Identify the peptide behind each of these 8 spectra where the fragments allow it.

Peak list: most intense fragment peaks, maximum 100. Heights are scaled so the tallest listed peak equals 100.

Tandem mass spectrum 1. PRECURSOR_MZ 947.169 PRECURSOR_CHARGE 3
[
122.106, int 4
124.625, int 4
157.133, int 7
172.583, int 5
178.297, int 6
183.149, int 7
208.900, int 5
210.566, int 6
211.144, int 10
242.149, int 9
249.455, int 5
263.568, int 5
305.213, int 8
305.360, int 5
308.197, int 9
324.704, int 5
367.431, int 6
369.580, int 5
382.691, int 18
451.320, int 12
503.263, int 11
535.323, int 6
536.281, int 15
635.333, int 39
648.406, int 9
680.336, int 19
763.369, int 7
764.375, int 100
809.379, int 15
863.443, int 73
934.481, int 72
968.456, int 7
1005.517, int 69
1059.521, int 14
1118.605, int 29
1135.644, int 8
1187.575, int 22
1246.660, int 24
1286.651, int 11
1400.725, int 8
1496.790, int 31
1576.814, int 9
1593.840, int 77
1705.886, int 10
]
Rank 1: (tmtpro)-GTGN(deam)EVAALQPPLVQLHEGSPYTR
Confidence: good, 95%
Next best: none in contention
Peak identities:
m/z 536.281: y4
m/z 680.336: y6
m/z 809.379: y7
m/z 1059.521: y9
m/z 1187.575: y10
m/z 1286.651: y11
m/z 1496.790: y13
m/z 1593.840: y14
m/z 635.333: b4
m/z 764.375: b5
m/z 863.443: b6
m/z 934.481: b7
m/z 1005.517: b8
m/z 1118.605: b9
m/z 1246.660: b10
m/z 1576.814: y14-NH3
m/z 183.149: int. PL-CO
m/z 211.144: int. PL
m/z 242.149: int. LQ
m/z 308.197: int. PPL
m/z 535.323: int. PPLVQ
m/z 648.406: int. PPLVQL
m/z 305.213: cleaved tag

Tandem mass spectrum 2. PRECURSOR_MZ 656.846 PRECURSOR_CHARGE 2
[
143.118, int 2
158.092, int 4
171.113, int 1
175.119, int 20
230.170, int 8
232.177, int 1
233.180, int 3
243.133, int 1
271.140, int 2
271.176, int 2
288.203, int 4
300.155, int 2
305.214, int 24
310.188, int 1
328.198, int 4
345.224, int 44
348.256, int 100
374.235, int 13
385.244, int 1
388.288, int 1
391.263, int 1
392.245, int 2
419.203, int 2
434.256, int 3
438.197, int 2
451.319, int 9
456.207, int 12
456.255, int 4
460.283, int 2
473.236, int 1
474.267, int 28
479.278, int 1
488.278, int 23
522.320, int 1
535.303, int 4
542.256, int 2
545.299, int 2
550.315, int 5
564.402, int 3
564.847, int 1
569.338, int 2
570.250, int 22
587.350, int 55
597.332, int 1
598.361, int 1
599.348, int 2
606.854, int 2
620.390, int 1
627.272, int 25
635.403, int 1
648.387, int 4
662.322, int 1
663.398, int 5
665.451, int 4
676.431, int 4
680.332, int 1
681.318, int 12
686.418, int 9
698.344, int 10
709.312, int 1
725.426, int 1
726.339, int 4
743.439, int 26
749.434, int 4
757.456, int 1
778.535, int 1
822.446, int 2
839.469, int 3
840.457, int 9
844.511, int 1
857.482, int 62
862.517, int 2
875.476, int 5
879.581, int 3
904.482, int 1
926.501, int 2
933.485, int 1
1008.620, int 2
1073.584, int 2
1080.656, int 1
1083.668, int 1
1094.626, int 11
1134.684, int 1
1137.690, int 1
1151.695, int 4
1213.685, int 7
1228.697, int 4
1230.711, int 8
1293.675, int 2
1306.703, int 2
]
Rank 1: [+304.2071]-C[+47.9847]NGVLEGIR
Confidence: tentative, 40%
Next best: none in contention
Peak identities:
m/z 175.119: y1
m/z 288.203: y2
m/z 345.224: y3
m/z 474.267: y4
m/z 587.350: y5
m/z 686.418: y6
m/z 743.439: y7
m/z 857.482: y8
m/z 456.207: b1
m/z 570.250: b2
m/z 627.272: b3
m/z 726.339: b4
m/z 158.092: y1-NH3
m/z 271.176: y2-NH3
m/z 328.198: y3-NH3
m/z 456.255: y4-H2O
m/z 569.338: y5-H2O
m/z 725.426: y7-H2O
m/z 839.469: y8-H2O
m/z 840.457: y8-NH3
m/z 709.312: b4-NH3
m/z 542.256: a2
m/z 698.344: a4
m/z 143.118: int. GI-CO
m/z 171.113: int. GI
m/z 243.133: int. LE
m/z 271.140: int. NGV
m/z 300.155: int. LEG
m/z 305.214: cleaved tag

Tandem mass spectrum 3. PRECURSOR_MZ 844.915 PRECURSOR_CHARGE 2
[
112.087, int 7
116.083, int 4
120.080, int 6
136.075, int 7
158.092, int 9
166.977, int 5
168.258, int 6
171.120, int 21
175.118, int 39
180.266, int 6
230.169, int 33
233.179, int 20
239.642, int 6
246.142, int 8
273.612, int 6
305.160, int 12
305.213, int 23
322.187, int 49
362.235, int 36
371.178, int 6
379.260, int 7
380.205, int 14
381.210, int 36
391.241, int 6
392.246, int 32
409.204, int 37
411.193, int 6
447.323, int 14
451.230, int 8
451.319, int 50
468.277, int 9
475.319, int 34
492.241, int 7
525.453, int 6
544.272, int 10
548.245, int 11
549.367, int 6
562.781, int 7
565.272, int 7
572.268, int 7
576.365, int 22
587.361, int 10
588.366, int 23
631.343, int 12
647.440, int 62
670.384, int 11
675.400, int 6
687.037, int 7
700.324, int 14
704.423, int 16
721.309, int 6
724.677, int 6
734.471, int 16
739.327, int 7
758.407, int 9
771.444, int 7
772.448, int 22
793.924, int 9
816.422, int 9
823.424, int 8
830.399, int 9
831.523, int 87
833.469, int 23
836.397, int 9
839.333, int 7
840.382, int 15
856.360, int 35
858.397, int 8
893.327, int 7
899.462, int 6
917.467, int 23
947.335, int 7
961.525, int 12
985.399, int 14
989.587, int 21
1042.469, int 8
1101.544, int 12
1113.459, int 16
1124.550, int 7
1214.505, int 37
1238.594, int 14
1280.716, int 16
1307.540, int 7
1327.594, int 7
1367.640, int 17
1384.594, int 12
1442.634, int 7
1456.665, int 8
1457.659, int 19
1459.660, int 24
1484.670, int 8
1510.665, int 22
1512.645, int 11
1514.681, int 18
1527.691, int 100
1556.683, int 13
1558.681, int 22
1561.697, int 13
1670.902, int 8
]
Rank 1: (tmtpro)-GITQEQM(diox)NEFR
Confidence: good, 90%
Next best: none in contention
Peak identities:
m/z 175.118: y1
m/z 322.187: y2
m/z 451.230: y3
m/z 565.272: y4
m/z 856.360: y6
m/z 985.399: y7
m/z 1113.459: y8
m/z 1214.505: y9
m/z 1327.594: y10
m/z 362.235: b1
m/z 475.319: b2
m/z 576.365: b3
m/z 704.423: b4
m/z 833.469: b5
m/z 961.525: b6
m/z 1124.550: b7
m/z 1238.594: b8
m/z 1367.640: b9
m/z 158.092: y1-NH3
m/z 305.160: y2-NH3
m/z 548.245: y4-NH3
m/z 839.333: y6-NH3
m/z 447.323: a2
m/z 836.397: prec-NH3²⁺
m/z 112.087: R-NH3 immonium
m/z 120.080: F immonium
m/z 305.213: cleaved tag

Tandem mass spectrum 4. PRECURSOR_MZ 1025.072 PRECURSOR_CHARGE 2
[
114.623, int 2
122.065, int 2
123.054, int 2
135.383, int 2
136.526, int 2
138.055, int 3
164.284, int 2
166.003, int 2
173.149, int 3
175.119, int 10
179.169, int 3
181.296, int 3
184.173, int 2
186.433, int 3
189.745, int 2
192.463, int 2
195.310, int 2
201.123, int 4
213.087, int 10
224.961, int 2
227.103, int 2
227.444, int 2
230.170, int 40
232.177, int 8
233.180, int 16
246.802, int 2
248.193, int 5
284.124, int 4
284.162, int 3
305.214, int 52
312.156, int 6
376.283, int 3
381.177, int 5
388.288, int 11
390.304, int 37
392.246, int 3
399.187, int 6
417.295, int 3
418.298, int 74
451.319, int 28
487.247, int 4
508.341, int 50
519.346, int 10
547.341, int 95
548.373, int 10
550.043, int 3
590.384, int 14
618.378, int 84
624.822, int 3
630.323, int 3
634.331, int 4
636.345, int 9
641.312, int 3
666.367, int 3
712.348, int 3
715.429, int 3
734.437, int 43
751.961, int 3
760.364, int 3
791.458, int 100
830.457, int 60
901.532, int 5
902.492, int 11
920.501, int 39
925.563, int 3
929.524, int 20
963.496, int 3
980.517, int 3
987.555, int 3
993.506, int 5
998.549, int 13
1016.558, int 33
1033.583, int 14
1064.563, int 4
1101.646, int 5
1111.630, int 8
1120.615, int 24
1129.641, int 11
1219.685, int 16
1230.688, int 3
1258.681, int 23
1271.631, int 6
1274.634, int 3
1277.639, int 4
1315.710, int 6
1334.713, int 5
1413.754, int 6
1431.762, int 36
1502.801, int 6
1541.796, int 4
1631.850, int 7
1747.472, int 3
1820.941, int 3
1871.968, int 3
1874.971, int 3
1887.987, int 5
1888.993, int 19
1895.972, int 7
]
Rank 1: (tmtpro)-IEAPDVSIEGPEGK(tmtpro)
Confidence: firm, 99%
Next best: none in contention
Peak identities:
m/z 451.319: y1
m/z 508.341: y2
m/z 734.437: y4
m/z 791.458: y5
m/z 920.501: y6
m/z 1033.583: y7
m/z 1120.615: y8
m/z 1219.685: y9
m/z 1334.713: y10
m/z 1431.762: y11
m/z 1502.801: y12
m/z 1631.850: y13
m/z 418.298: b1
m/z 547.341: b2
m/z 618.378: b3
m/z 715.429: b4
m/z 830.457: b5
m/z 929.524: b6
m/z 1016.558: b7
m/z 1129.641: b8
m/z 1258.681: b9
m/z 1315.710: b10
m/z 1541.796: b12
m/z 902.492: y6-H2O
m/z 1413.754: y11-H2O
m/z 998.549: b7-H2O
m/z 1111.630: b8-H2O
m/z 390.304: a1
m/z 519.346: a2
m/z 590.384: a3
m/z 901.532: a6
m/z 1101.646: a8
m/z 1230.688: a9
m/z 201.123: int. SI
m/z 213.087: int. PD
m/z 227.103: int. PE
m/z 284.124: int. APD
m/z 312.156: int. PDV
m/z 399.187: int. PDVS
m/z 641.312: int. PDVSIE
m/z 305.214: cleaved tag

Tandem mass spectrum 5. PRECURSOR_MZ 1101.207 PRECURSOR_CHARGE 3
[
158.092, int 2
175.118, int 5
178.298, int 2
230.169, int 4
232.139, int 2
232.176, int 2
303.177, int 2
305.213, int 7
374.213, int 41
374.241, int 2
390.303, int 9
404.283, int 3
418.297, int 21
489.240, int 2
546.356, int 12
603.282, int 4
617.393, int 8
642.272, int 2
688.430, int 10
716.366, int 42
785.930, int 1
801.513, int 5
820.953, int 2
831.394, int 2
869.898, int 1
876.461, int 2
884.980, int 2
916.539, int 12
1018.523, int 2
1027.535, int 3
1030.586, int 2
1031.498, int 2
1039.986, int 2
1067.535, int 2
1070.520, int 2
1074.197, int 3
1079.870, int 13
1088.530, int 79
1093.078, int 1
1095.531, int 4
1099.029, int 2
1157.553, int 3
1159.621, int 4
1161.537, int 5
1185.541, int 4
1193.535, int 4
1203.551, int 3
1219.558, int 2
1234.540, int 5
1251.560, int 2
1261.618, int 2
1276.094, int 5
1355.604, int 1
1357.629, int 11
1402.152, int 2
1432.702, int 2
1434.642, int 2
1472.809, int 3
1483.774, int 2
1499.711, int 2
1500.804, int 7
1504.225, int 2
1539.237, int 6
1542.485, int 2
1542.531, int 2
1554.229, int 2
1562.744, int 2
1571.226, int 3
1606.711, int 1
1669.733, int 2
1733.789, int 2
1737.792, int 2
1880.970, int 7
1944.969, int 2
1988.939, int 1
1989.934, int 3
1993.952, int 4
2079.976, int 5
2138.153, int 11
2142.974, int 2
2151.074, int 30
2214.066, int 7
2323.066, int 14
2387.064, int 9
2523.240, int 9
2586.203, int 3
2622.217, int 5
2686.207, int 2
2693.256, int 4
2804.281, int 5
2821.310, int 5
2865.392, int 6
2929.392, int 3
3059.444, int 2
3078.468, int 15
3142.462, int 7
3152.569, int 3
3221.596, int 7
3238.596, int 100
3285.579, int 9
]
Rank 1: (tmtpro)-LQAALDNEAGGRPAM(ox)EPGN(deam)GSLDLGGDAAGR
Confidence: good, 85%
Next best: (tmtpro)-LQAALDNEAGGRP(ox)AMEPGN(deam)GSLDLGGDAAGR [speculative, 10%]
Peak identities for the leading candidate:
m/z 175.118: y1
m/z 232.139: y2
m/z 303.177: y3
m/z 374.213: y4
m/z 489.240: y5
m/z 603.282: y7
m/z 716.366: y8
m/z 831.394: y9
m/z 1088.530: y12
m/z 1203.551: y13
m/z 1357.629: y15
m/z 2142.974: y23
m/z 1193.535: y25²⁺
m/z 418.297: b1
m/z 546.356: b2
m/z 617.393: b3
m/z 688.430: b4
m/z 801.513: b5
m/z 916.539: b6
m/z 1030.586: b7
m/z 1159.621: b8
m/z 1500.804: b12
m/z 1944.969: b16
m/z 2214.066: b19
m/z 158.092: y1-NH3
m/z 1070.520: y12-H2O
m/z 1185.541: y13-H2O
m/z 1737.792: y19-CH4SO
m/z 1161.537: y25-CH4SO²⁺
m/z 1483.774: b12-NH3
m/z 1880.970: b16-CH4SO
m/z 1099.029: b19-NH3²⁺
m/z 390.303: a1
m/z 1472.809: a12
m/z 1079.870: prec-CH4SO³⁺
m/z 1095.531: prec-NH3³⁺
m/z 305.213: cleaved tag

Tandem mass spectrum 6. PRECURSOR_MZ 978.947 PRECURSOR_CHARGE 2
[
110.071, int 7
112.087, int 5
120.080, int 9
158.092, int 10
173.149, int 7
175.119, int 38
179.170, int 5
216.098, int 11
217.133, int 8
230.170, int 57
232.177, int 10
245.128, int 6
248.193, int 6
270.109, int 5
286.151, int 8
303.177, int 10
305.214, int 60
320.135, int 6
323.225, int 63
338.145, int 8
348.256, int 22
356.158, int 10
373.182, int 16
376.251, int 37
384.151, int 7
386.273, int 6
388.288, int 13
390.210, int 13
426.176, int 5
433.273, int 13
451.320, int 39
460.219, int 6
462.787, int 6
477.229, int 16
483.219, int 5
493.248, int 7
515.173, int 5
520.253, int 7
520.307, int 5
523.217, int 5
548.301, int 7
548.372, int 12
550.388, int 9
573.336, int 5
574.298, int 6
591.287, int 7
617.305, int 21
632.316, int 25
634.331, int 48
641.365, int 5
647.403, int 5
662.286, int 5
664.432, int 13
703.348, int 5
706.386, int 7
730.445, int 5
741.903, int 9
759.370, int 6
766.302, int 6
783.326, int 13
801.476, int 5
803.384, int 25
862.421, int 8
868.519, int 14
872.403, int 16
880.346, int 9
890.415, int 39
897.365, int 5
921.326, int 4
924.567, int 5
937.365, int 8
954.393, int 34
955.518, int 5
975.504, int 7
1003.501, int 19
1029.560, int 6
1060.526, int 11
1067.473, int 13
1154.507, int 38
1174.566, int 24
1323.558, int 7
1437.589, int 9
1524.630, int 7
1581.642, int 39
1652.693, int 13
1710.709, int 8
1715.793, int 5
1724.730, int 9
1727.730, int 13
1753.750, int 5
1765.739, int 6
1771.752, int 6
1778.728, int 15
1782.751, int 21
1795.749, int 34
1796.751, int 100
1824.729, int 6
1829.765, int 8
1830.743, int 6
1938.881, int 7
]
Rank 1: [+304.2071]-AGSD[-18.0106]GESIGNC[+45.9877]PFSQR
Confidence: speculative, 25%
Next best: [+304.2071]-AGSDGE[-18.0106]SIGNC[+45.9877]PFSQR [speculative, 15%]
Peak identities for the leading candidate:
m/z 175.119: y1
m/z 303.177: y2
m/z 390.210: y3
m/z 634.331: y5
m/z 783.326: y6
m/z 897.365: y7
m/z 954.393: y8
m/z 1067.473: y9
m/z 1154.507: y10
m/z 1437.589: y13
m/z 1524.630: y14
m/z 1581.642: y15
m/z 376.251: b1
m/z 433.273: b2
m/z 520.307: b3
m/z 803.384: b6
m/z 890.415: b7
m/z 1003.501: b8
m/z 1060.526: b9
m/z 1174.566: b10
m/z 1323.558: b11
m/z 158.092: y1-NH3
m/z 286.151: y2-NH3
m/z 373.182: y3-NH3
m/z 520.253: y4-NH3
m/z 617.305: y5-NH3
m/z 766.302: y6-NH3
m/z 880.346: y7-NH3
m/z 937.365: y8-NH3
m/z 872.403: b7-H2O
m/z 1765.739: b15-NH3
m/z 348.256: a1
m/z 862.421: a7
m/z 975.504: a8
m/z 216.098: int. SQ
m/z 217.133: int. PF-CO
m/z 245.128: int. PF
m/z 460.219: int. PFSQ
m/z 112.087: R-NH3 immonium
m/z 120.080: F immonium
m/z 305.214: cleaved tag

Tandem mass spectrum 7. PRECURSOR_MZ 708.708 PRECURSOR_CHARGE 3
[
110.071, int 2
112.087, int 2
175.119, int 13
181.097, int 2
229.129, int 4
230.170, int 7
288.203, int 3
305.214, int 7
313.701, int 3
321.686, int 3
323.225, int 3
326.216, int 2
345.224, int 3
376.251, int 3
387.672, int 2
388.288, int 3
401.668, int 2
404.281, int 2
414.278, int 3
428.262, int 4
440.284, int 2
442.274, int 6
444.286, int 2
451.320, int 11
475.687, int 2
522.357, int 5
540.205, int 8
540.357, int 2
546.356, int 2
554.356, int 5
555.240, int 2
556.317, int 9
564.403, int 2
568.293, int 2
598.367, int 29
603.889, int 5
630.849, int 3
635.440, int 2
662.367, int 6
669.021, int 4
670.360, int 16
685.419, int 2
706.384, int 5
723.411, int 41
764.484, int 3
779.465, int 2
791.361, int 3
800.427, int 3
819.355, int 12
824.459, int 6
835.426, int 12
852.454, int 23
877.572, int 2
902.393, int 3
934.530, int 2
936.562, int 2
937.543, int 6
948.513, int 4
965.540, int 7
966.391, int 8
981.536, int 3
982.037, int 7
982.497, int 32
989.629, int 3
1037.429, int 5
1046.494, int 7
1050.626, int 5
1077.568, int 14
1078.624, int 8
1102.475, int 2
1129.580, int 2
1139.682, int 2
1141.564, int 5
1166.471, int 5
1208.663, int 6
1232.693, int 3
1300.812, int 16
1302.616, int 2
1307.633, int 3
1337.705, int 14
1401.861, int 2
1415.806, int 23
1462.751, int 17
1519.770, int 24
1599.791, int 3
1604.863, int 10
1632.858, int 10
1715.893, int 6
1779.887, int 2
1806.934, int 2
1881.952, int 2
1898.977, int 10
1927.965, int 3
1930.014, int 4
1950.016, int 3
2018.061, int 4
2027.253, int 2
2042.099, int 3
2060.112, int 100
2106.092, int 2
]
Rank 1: (tmtpro)-RFDEILE(-h2o)ASDGIM(ox)VAR
Confidence: fair, 75%
Next best: (tmtpro)-RFDEILEASD(-h2o)GIM(ox)VAR [speculative, 10%]
Peak identities for the leading candidate:
m/z 175.119: y1
m/z 345.224: y3
m/z 662.367: y6
m/z 1046.494: y10
m/z 723.411: b3
m/z 852.454: b4
m/z 965.540: b5
m/z 1078.624: b6
m/z 630.849: b8²⁺
m/z 1462.751: b10
m/z 1519.770: b11
m/z 1632.858: b12
m/z 1779.887: b13
m/z 229.129: y2-NH3
m/z 428.262: y4-CH4SO
m/z 598.367: y6-CH4SO
m/z 800.427: y8-CH4SO
m/z 982.497: y10-CH4SO
m/z 1141.564: y11-H2O
m/z 1208.663: y12-CH4SO
m/z 1337.705: y13-CH4SO
m/z 706.384: b3-NH3
m/z 835.426: b4-NH3
m/z 948.513: b5-NH3
m/z 1715.893: b13-CH4SO
m/z 824.459: a4
m/z 937.543: a5
m/z 1050.626: a6
m/z 1604.863: a12
m/z 112.087: R-NH3 immonium
m/z 305.214: cleaved tag

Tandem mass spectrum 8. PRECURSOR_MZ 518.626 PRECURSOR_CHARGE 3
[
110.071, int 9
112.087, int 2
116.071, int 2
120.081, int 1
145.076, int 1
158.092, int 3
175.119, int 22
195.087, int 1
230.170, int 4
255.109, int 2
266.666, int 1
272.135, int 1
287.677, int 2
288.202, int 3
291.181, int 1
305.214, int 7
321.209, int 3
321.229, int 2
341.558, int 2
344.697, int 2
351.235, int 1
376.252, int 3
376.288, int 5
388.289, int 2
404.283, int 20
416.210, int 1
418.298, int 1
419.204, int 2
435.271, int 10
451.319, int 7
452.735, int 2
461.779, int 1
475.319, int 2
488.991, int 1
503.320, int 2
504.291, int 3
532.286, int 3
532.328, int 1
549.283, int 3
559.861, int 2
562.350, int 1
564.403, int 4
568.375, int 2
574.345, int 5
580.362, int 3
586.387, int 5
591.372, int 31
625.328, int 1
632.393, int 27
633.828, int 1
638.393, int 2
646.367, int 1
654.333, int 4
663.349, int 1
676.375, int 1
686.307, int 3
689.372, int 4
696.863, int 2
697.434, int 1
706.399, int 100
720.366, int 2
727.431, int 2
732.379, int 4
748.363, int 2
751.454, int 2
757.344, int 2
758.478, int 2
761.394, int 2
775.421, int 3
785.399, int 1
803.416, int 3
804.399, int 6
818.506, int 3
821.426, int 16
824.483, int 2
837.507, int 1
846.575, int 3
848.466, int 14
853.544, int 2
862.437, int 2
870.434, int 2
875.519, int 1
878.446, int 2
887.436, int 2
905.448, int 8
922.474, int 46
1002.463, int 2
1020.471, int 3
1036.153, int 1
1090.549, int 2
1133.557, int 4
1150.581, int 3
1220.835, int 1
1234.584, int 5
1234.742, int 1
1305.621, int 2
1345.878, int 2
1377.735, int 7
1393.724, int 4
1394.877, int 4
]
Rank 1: (tmtpro)-VLDTN(deam)DRFLR
Confidence: firm, 99%
Next best: none in contention
Peak identities:
m/z 175.119: y1
m/z 288.202: y2
m/z 435.271: y3
m/z 591.372: y4
m/z 706.399: y5
m/z 821.426: y6
m/z 922.474: y7
m/z 1150.581: y9
m/z 404.283: b1
m/z 632.393: b3
m/z 848.466: b5
m/z 158.092: y1-NH3
m/z 574.345: y4-NH3
m/z 287.677: y4-NH3²⁺
m/z 689.372: y5-NH3
m/z 344.697: y5-H2O²⁺
m/z 803.416: y6-H2O
m/z 804.399: y6-NH3
m/z 905.448: y7-NH3
m/z 452.735: y7-H2O²⁺
m/z 1020.471: y8-NH3
m/z 1133.557: y9-NH3
m/z 625.328: b8-NH3²⁺
m/z 376.288: a1
m/z 272.135: int. DR
m/z 419.204: int. DRF
m/z 532.286: int. DRFL
m/z 112.087: R-NH3 immonium
m/z 120.081: F immonium
m/z 305.214: cleaved tag

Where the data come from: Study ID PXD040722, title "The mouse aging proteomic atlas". The origin of the sample is Mus musculus. Protein digestion was performed with trypsin. Acquisition was done on Orbitrap Fusion Lumos.